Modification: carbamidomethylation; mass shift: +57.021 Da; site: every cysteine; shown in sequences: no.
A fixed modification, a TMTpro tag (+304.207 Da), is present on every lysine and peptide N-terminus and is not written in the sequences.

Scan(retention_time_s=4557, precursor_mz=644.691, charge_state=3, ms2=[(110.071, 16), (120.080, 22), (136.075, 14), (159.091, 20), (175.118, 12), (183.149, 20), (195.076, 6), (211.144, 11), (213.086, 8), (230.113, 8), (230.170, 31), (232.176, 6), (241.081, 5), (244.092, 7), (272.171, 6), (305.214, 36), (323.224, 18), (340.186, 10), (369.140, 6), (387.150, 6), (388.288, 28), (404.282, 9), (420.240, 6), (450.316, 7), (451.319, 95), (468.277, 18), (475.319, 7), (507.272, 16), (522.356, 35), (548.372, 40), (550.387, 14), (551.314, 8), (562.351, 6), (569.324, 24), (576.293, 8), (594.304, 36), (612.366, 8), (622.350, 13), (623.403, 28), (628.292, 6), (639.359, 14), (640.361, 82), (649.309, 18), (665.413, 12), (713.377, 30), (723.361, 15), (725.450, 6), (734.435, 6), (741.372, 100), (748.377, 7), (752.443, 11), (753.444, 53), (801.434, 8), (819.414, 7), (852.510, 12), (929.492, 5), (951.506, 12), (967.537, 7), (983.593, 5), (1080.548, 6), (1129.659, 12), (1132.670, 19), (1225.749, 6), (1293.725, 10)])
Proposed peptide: SDSFPLETQTAK, 99%
Modified residues: only the fixed ones
Theoretical neutral mass: 1931.0497 Da
Matched intensity: 41%
Cleavages seen: 8 of 11
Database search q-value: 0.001
Observed mass: 1931.051 Da
Order not fixed by the main ion series: S1-D2, P5-L6, T8-Q9
Fragment matches: 451.32 -> y1, 522.36 -> y2, 623.40 -> y3, 852.51 -> y5, 507.27 -> b2, 594.30 -> b3, 741.37 -> b4, 951.51 -> b6, 1080.55 -> b7, 734.44 -> y4-NH3, 576.29 -> b3-H2O, 723.36 -> b4-H2O, 713.38 -> a4, 340.19 -> internal-PLE, 120.08 -> imm. F, 305.21 -> tag ion

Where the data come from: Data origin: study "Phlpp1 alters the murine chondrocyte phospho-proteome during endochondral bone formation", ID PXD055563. Origin (species): Mus musculus. Sample details: material: chondrocytes; extract: total protein (unenriched); fraction: 01. Proteins were digested with trypsin. Spectra from Orbitrap Fusion Lumos.